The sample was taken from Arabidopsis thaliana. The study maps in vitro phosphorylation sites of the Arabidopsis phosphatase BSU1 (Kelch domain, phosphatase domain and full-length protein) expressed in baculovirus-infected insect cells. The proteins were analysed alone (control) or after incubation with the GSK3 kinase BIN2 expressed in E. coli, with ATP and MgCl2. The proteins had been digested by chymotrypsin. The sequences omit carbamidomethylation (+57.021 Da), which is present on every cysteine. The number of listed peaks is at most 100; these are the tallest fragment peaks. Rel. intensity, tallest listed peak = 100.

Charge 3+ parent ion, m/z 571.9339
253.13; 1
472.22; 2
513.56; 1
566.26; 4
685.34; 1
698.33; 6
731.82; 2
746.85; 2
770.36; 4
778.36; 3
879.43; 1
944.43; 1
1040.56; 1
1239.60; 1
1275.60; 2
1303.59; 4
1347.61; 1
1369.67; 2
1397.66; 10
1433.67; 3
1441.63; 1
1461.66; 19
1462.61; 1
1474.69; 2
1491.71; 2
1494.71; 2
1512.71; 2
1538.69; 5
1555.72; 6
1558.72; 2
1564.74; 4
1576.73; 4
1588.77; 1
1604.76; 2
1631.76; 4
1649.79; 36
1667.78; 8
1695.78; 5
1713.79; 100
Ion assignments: {"253.13": "y2 +PH", "472.22": "y7++", "1555.72": "y12", "778.36": "y12++", "1040.56": "b9", "1347.61": "b11 +CM(+15.99)", "1461.66": "b12 +N", "1558.72": "b13 +P", "1441.63": "y11-NH3", "1491.71": "y12-CH4SO", "1538.69": "y12-NH3", "1397.66": "b12-CH4SO", "1494.71": "b13-CH4SO", "1433.67": "a12", "566.26": "prec-NH3+++", "1713.79": "prec"}
Possible identities:
- GTPTREEIRCM(+15.99)NPH - high
Theoretical neutral mass: 1712.7723 Da | Explained intensity: 63% | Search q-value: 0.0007 | Neutral mass: 1712.780 Da | Residues whose order the peaks leave open: G1-T2, P3-E7, I8-R9, C10-M11